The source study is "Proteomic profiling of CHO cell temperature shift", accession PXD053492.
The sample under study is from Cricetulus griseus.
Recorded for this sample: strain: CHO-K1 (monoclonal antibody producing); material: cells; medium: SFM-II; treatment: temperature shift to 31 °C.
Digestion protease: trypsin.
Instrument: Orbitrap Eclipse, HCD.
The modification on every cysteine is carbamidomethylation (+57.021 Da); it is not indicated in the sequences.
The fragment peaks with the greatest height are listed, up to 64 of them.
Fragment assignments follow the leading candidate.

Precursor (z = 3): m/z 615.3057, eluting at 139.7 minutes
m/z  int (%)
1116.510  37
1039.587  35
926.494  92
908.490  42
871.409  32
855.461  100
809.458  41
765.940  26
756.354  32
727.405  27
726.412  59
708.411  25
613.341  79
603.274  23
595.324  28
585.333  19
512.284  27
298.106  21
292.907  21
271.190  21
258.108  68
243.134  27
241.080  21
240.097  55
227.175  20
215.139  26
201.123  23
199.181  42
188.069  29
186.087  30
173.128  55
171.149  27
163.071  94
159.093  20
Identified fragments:
* 163.071 = y2
* 186.087 = int GQ
* 199.181 = int LL-CO
* 215.139 = int LE-CO
* 227.175 = int LL
* 240.097 = int QE-H2O
* 243.134 = int LE
* 258.108 = int QE
* 512.284 = int PMGLL
* 595.324 = b6-H2O
* 613.341 = b6
* 708.411 = b7-H2O
* 726.412 = b7
* 855.461 = b8
* 908.490 = b9-H2O
* 926.494 = b9
* 1039.587 = b10
Peptide call: TPMGLLLEALGQEQEAGS - 0.90
PTMs: none; Calculated monoisotopic mass: 1842.9033 Da; Precursor error: -4.4 ppm; Matched intensity: 64%; Bond coverage: 6 of 17; Observed mass: 1842.895 Da; Order not shown by the fragments: T1-L6, G11-A16, G17-S18